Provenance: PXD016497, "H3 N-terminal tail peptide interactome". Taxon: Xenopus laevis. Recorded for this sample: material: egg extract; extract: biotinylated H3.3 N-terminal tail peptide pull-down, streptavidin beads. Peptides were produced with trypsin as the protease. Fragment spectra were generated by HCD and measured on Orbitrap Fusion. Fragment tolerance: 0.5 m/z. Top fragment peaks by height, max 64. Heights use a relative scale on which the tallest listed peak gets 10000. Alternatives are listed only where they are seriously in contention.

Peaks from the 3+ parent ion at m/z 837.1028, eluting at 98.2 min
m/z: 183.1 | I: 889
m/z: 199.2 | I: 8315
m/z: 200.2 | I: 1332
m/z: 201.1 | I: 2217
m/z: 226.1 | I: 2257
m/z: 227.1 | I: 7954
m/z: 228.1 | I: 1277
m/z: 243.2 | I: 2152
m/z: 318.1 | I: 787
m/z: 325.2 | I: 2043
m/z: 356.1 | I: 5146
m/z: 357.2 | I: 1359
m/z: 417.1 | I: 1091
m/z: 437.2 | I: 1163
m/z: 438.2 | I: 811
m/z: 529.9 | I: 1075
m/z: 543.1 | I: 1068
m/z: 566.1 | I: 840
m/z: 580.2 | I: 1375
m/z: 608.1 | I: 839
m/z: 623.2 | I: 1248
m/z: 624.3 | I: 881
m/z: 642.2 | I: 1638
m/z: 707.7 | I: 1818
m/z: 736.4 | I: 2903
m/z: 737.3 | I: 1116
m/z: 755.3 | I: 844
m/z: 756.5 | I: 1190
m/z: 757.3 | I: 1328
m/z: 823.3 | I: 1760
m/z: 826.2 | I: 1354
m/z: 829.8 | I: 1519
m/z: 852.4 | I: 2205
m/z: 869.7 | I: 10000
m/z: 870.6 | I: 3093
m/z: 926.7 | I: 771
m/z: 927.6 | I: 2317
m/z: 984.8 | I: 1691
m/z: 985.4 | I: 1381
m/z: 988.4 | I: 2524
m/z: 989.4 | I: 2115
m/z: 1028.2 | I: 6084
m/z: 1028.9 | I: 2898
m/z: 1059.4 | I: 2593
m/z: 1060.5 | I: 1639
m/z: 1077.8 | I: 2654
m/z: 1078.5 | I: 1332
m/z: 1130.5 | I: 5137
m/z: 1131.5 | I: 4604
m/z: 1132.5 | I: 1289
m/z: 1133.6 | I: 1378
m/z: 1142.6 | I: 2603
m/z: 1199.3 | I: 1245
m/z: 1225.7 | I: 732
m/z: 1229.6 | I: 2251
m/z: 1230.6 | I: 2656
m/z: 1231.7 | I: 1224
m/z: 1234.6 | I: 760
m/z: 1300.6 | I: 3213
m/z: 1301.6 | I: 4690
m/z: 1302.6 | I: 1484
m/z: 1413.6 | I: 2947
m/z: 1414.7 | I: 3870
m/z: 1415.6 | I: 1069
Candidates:
1) LLEVSDDPQVLAVAAHDIGEYVR | 0.99
Mods: none
Elemental formula: C111H177N29O37
Precursor mass error: +0.2 ppm
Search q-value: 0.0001
Source protein: V-type proton ATPase subunit H (atp6v1h.L, Q5BIX5)
Location: 393-415
Species: Xenopus laevis
Precursor neutral mass: 2508.287 Da
Identified fragments: 437.2 -> y3; 623.2 -> y5; 736.4 -> y6; 988.4 -> y8; 1059.4 -> y9; 1130.5 -> y10; 1229.6 -> y11; 1300.6 -> y12; 1413.6 -> y13; 707.7 -> y13 2+; 757.3 -> y14 2+; 869.7 -> y16 2+; 580.2 -> y16 3+; 926.7 -> y17 2+; 984.8 -> y18 2+; 1028.2 -> y19 2+; 1077.8 -> y20 2+; 227.1 -> b2; 356.1 -> b3; 829.8 -> b16 2+; 1078.5 -> b10-H2O; 199.2 -> a2; 357.2 -> b3 isotope; 737.3 -> y6 isotope; 1060.5 -> y9 isotope; 1131.5 -> y10 isotope